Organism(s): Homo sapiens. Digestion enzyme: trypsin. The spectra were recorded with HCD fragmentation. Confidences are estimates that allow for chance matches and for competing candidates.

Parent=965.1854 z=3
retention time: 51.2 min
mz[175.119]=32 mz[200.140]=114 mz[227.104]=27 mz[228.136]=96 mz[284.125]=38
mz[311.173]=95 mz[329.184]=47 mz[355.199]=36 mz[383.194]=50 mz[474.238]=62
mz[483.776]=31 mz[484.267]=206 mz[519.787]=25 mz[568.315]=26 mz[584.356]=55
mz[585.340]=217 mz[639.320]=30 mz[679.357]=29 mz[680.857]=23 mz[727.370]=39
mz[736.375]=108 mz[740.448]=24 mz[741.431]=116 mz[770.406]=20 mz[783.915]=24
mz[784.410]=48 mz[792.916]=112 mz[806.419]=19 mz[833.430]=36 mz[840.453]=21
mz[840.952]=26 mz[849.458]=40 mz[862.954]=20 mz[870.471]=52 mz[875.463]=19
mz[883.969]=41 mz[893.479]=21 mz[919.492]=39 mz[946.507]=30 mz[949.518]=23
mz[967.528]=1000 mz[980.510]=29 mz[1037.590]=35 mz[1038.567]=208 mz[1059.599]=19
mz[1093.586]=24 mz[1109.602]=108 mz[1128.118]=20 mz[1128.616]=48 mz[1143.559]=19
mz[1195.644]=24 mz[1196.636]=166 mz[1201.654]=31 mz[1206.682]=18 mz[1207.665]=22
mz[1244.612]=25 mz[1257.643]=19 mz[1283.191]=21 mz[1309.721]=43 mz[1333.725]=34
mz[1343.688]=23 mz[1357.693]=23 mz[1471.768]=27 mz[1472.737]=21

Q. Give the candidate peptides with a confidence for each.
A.
1) NLTYFGVVHGPSAQLLSAAPEGVPLAQ[+0.9840]R: almost certain, 99%

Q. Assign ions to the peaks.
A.
mz,ion
967.528,y9
585.340,y5
1038.567,y10
484.267,y9²⁺
1196.636,y12
741.431,y7
200.140,a2
792.916,b15²⁺
736.375,b14²⁺
1109.602,y11
228.136,b2
311.173,b3-H2O
474.238,b4-H2O
870.471,y8
383.194,internal PEGV
784.410,b15-NH3²⁺
1128.616,y23²⁺+i
329.184,b3
1309.721,y13
883.969,b17-H2O²⁺
849.458,b16²⁺
919.492,b18-H2O²⁺
727.370,b14-H2O²⁺
284.125,internal PEG
175.119,y1
1201.654,y24²⁺
639.320,b5
227.104,internal PE
840.952,b16-NH3²⁺
568.315,y5-NH3
519.787,y10²⁺
783.915,b15-H2O²⁺
1343.688,b13
949.518,y9-H2O
840.453,b16-H2O²⁺
1283.191,y25²⁺
1128.118,y23²⁺

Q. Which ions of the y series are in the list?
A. y1, y5, y7, y8, y9, y10, y11, y12, y13, y23, y24 and y25.

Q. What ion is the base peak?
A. At m/z 967.528 the ion is y9, which denotes the last 9 residues (PEGVPLAQR), charge 1+.